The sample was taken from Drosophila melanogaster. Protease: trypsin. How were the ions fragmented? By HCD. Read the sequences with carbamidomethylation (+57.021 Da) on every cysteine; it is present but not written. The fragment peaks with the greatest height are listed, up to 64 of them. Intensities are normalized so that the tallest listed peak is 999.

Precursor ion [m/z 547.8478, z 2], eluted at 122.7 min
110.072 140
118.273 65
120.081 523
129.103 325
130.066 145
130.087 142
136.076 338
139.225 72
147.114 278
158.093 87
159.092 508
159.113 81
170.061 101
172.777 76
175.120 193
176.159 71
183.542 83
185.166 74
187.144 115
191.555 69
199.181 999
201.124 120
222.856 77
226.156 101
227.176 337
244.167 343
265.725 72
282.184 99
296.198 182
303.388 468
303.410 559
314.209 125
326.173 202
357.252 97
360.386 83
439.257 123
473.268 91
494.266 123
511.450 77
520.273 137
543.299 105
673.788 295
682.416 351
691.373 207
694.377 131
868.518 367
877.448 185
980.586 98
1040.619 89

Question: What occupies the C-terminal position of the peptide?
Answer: Lysine (K)

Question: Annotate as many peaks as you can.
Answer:
  129.10 y1-H2O
  130.09 y1-NH3
  147.11 y1
  199.18 a2
  226.16 y2-H2O
  227.18 b2
  244.17 y2
  296.20 b3-H2O
  314.21 b3
  326.17 internal-PDI
  357.25 y3
  439.26 internal-PDIL
  682.42 y6
  868.52 y8

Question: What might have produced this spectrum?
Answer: LISVPDILPK 99%